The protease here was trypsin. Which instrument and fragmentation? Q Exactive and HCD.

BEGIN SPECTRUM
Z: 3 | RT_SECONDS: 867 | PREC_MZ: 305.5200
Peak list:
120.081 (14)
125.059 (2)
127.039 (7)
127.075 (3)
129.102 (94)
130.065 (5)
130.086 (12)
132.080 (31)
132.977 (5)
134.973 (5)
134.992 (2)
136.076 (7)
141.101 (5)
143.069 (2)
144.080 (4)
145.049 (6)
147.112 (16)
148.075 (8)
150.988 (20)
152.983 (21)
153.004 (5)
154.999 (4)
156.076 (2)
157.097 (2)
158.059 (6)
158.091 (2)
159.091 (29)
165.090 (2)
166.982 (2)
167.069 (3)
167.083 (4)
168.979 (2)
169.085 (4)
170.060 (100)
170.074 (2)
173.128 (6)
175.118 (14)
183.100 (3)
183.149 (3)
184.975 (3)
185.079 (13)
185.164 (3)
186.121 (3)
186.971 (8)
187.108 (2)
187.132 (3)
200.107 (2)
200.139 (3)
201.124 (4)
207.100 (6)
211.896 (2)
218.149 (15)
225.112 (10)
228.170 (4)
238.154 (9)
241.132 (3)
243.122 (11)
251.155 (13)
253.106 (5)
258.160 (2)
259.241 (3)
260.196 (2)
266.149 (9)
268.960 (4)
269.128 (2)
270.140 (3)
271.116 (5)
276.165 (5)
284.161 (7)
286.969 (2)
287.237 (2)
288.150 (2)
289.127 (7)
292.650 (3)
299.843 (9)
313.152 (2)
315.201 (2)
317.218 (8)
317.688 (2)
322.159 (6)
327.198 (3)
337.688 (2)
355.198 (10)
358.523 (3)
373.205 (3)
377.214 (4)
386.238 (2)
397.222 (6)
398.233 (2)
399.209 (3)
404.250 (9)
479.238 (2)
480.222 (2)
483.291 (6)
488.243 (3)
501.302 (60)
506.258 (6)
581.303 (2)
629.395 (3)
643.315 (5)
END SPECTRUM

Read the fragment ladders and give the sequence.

A precursor at m/z 305.5200 with charge 3+ means a neutral mass of 913.538 Da.

y ladder from the C-terminus, baseline water + proton = 19.018:
y1 147.112: +128.094 = K
y2 218.149: +71.037 = A
y3 317.218: +99.069 = V
y4 404.250: +87.032 = S
y5 501.302: +97.052 = P
y6 629.395: +128.093 = K
Last y ion to MH+: 285.15 = possibly E + R, or V + W (order not shown)

These singly charged ions give only part of the sequence: <gap 285.15>KPSVAK.

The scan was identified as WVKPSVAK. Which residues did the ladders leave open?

285.15: WV, 285.148 by calculation
Its calculated mass is 913.539 Da, and the precursor gives 913.538.

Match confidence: 0.99
Peak assignments: y1-18 (129.102), y5 (501.302), imm W (159.091), y1 (147.112), y2 (218.149), y5^2 (251.155), y1-17 (130.086), int PSVA (355.198), parent-17^3 (299.843), y4 (404.250), int PSV-18 (266.149), y3 (317.218), int PSV (284.161), y5-18 (483.291), b3-17 (397.222), y2-17 (201.124), y6 (629.395), y2-18 (200.139), y6^2 (315.201), a2 (258.160), y4-18 (386.238), b5-17 (581.303)